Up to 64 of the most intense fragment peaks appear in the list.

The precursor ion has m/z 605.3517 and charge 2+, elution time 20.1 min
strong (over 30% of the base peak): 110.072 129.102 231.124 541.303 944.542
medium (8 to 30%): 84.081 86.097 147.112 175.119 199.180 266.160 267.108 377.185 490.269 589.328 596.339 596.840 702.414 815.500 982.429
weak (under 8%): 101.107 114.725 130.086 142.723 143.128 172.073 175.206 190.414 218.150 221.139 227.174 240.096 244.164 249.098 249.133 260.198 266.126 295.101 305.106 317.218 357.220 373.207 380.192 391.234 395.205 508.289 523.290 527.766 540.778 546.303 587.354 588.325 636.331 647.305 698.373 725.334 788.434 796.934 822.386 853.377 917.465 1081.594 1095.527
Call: KHEIIVLSDR 99%
Modifications: none
Elemental formula: C53H92N16O16
Error: +0.9 ppm
Matched intensity: 67%
Source protein: Glutamate synthase [NADH] (PSYICH_LOCUS5645, A0A9P0GCQ0)
Location: 625-634
Protein's organism: Psylliodes chrysocephalus
Neutral mass: 1208.689 Da
Residues the ladder does not order: S8-D9
Assigned peaks: {"175.119": "y1", "377.185": "y3", "490.269": "y4", "589.328": "y5", "702.414": "y6", "815.500": "y7", "944.542": "y8", "1081.594": "y9", "541.303": "y9^2", "266.160": "b2", "395.205": "b3", "508.289": "b4", "249.133": "b2-17", "101.107": "a1", "596.339": "p-18^2", "596.840": "p-17^2", "199.180": "int. II-28", "227.174": "int. II", "249.098": "int. HE-18", "267.108": "int. HE", "380.192": "int. HEI", "84.081": "immonium K-17", "86.097": "immonium L/I", "110.072": "immonium H"}

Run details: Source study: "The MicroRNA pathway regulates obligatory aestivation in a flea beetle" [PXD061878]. The sample was prepared from Psylliodes chrysocephalus. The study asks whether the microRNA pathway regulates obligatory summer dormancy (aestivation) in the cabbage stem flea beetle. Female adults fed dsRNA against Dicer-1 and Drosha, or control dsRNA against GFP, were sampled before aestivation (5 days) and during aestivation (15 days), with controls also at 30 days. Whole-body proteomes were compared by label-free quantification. The sample: material: whole body, adult females (pool of 4). Proteins were digested with trypsin. Instrument: Q Exactive; fragmentation: HCD.